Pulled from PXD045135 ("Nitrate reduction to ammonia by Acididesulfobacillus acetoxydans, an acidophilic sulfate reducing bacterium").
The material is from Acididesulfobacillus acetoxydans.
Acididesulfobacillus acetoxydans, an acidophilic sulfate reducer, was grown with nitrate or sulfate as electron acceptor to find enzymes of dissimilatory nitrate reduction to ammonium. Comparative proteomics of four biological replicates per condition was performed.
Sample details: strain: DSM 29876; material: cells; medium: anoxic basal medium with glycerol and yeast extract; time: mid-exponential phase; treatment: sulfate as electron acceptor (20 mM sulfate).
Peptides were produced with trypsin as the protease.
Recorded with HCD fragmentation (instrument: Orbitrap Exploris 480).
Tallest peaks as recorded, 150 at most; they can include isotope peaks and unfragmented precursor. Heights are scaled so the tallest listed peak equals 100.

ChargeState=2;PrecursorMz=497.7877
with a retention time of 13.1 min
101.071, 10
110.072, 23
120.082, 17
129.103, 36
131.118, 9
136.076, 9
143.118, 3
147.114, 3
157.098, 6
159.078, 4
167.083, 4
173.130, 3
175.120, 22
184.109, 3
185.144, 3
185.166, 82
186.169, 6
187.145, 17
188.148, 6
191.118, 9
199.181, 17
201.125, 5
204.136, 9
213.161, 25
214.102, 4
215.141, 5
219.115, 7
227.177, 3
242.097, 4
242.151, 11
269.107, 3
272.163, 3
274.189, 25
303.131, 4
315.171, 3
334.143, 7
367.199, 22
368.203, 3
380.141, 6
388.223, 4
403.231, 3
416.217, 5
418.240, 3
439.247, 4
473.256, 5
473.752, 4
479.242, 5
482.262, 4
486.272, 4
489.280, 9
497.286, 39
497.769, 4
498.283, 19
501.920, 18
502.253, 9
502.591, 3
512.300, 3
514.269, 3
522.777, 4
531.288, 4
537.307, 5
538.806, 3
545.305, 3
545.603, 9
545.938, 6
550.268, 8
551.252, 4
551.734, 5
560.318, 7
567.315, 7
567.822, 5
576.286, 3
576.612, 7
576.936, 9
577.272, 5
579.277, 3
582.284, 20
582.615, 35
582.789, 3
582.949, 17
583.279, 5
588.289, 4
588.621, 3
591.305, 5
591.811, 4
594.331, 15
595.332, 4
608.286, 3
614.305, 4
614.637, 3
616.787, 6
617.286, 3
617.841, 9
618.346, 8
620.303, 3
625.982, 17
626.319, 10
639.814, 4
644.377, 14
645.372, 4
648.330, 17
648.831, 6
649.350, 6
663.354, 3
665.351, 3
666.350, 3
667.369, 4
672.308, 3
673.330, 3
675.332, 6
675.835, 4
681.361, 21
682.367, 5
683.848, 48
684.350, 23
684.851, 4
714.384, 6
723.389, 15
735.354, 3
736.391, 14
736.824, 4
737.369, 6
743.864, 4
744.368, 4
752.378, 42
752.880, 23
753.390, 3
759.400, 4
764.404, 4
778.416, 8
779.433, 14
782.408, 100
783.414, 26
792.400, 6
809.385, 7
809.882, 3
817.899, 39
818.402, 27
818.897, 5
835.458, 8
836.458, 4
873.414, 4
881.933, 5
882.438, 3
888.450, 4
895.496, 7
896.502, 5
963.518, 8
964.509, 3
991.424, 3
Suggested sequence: VITSGGIYGK (99%)
Mods: none
Error: +11.4 ppm
Organism: Acididesulfobacillus acetoxydans
Observed mass: 993.561 Da
Marked peaks: 147.114 = y1 +K | 204.136 = y2 +G | 367.199 = y3 +Y | 537.307 = y5 +GI | 594.331 = y6 +G | 681.361 = y7 +S | 782.408 = y8 +T | 895.496 = y9 +I | 213.161 = b2 +VI | 129.103 = y1-H2O | 663.354 = y7-H2O | 764.404 = y8-H2O | 439.247 = y9-H2O^2 | 185.166 = a2 | 303.131 = int. TSGG | 315.171 = int. SGGI | 136.076 = immonium Y | 186.169 = a2 isotope | 368.203 = y3 isotope | 595.332 = y6 isotope | 682.367 = y7 isotope | 783.414 = y8 isotope | 896.502 = y9 isotope
Probable co-eluting peptide: ILQMHANHREDIQEVR (4+, m/z 498.01): 175.120 = y1 | 227.177 = b2 | 274.189 = y2 | 403.231 = y3 | 531.288 = y4 | 644.377 = y5 | 759.400 = y6 | 888.450 = y7